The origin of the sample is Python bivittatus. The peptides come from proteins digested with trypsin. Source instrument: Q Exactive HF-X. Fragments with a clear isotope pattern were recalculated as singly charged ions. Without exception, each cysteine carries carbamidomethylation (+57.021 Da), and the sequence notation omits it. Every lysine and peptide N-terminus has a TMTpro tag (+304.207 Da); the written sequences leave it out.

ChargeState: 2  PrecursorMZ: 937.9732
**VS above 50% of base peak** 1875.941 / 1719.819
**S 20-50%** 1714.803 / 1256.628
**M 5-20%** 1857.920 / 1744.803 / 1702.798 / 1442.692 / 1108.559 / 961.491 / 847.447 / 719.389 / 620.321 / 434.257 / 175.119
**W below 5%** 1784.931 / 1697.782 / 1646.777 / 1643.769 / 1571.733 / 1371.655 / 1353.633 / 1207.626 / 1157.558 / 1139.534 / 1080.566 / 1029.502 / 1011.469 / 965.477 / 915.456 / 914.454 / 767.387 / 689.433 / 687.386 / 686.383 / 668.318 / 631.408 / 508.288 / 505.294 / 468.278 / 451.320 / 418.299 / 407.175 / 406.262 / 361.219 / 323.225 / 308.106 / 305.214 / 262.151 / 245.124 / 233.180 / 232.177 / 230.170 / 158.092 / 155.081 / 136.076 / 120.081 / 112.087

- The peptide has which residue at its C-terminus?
  Arginine [R].

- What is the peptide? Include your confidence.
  {"EADVQNFVCFVSR": 0.99}

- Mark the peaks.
  - 112.087: imm. R-NH3
- 120.081: imm. F
- 158.092: y1-NH3
- 175.119: y1
- 245.124: y2-NH3
- 262.151: y2
- 305.214: cleaved tag
- 361.219: y3
- 406.262: a1
- 407.175: internal-FVC
- 434.257: b1
- 505.294: b2
- 508.288: y4
- 620.321: b3
- 668.318: y5
- 719.389: b4
- 767.387: y6
- 847.447: b5
- 914.454: y7
- 961.491: b6
- 1011.469: y8-NH3
- 1080.566: a7
- 1108.559: b7
- 1139.534: y9-NH3
- 1207.626: b8
- 1353.633: y11-NH3

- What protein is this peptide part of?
  Enoyl-CoA delta isomerase 1, mitochondrial (ECI1, A0A9F2R561), residues 186 to 198.

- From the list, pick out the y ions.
  y1, y2, y3, y4, y5, y6 and y7.

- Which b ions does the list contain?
  b1, b2, b3, b4, b5, b6, b7 and b8.